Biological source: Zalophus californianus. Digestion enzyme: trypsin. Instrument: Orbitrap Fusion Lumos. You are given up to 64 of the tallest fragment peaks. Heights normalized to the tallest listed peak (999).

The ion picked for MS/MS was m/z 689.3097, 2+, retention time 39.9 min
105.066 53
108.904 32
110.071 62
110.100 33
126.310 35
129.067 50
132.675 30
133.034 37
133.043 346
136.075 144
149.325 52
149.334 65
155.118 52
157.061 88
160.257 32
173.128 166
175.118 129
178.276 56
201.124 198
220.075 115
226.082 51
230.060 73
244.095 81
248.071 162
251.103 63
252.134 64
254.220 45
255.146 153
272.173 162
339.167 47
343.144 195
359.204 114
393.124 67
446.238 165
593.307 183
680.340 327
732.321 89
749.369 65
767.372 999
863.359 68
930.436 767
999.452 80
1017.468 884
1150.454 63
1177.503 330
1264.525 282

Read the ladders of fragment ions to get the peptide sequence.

With m/z 689.3097 and charge 2+, the precursor has a neutral mass of 1376.605 Da.

The y ions, taken from the C-terminus, build up from water plus a proton (19.018):
y1 175.118: +156.100 = R
y2 272.173: +97.055 = P
y3 359.204: +87.031 = S
y4 446.238: +87.034 = S
y5 593.307: +147.069 = F
y6 680.340: +87.033 = S
y7 767.372: +87.032 = S
y8 930.436: +163.064 = Y
y9 1017.468: +87.032 = S
y10 1177.503: +160.035 = C(+57.02)
y11 1264.525: +87.022 = S
Step from the final y ion to the whole peptide (MH+): 113.09 = L/I

The matched peptide reads LSC[Carbamidomethyl]SYSSFSSPR and has a calculated mass of 1376.603 Da. The steps do not tell L from I, so the letters chosen there are not shown by the ladders.

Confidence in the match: 99%
Annotation:
| m/z | ion |
|---|---|
| 133.04 | immonium C(cam) |
| 136.08 | immonium Y |
| 173.13 | a2 |
| 175.12 | y1 |
| 201.12 | b2 |
| 220.08 | int(SC[Carbamidomethyl]-CO) |
| 230.06 | int(SC[Carbamidomethyl]-H2O) |
| 248.07 | int(SC[Carbamidomethyl]) |
| 251.10 | int(SY) |
| 255.15 | y2-NH3 |
| 272.17 | y2 |
| 343.14 | b3-H2O |
| 359.20 | y3 |
| 446.24 | y4 |
| 593.31 | y5 |
| 680.34 | y6 |
| 749.37 | y7-H2O |
| 767.37 | y7 |
| 930.44 | y8 |
| 999.45 | y9-H2O |
| 1017.47 | y9 |
| 1177.50 | y10 |
| 1264.53 | y11 |